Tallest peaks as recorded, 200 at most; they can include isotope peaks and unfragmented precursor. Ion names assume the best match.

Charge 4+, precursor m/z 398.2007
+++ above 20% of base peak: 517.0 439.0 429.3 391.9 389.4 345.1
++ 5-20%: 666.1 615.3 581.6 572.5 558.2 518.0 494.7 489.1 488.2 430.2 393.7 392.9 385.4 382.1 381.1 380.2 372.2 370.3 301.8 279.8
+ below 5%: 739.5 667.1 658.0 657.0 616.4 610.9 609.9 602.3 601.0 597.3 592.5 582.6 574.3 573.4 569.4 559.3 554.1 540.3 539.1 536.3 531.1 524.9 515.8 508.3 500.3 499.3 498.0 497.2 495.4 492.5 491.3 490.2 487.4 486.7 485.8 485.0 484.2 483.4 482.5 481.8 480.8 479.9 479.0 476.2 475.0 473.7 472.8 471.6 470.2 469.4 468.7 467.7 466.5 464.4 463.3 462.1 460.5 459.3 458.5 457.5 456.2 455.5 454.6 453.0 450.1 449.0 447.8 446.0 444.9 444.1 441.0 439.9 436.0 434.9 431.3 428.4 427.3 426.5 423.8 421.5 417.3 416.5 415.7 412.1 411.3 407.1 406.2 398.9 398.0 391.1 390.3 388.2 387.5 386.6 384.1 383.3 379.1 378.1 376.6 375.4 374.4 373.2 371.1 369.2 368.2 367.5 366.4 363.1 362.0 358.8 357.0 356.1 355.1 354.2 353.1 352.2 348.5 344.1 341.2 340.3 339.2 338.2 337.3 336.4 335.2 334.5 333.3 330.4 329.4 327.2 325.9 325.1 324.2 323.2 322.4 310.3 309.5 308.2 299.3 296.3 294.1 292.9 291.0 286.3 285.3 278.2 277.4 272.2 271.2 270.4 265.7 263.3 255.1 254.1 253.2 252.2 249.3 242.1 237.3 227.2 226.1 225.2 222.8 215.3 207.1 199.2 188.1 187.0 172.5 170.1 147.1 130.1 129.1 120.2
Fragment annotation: 225.2 = b2; 345.1 = y9(3+); 372.2 = b3; 373.2 = b3 isotope; 374.4 = y3; 375.4 = y3 isotope; 393.7 = precursor-18(4+); 429.3 = b4; 430.2 = b4 isotope; 439.0 = y7(2+); 488.2 = y8(2+); 517.0 = y9(2+); 558.2 = b5; 559.3 = b5 isotope; 572.5 = y10-18(2+); 615.3 = b6; 616.4 = b6 isotope; 739.5 = y6
ID: HSFGEGVHHLDNLK (confident)
Mods: none
Elemental formula: C70H104N22O21
Mass error: -0.6 ppm
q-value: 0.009
Precursor neutral mass: 1588.774 Da
Termini: one end was not made by the enzyme

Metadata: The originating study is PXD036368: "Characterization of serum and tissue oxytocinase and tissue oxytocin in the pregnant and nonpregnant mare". In terms of species, the sample is from Equus caballus. Protein cleavage by trypsin. Instrument | Orbitrap Fusion. MS2 resolution: low (0.5 m/z tolerance).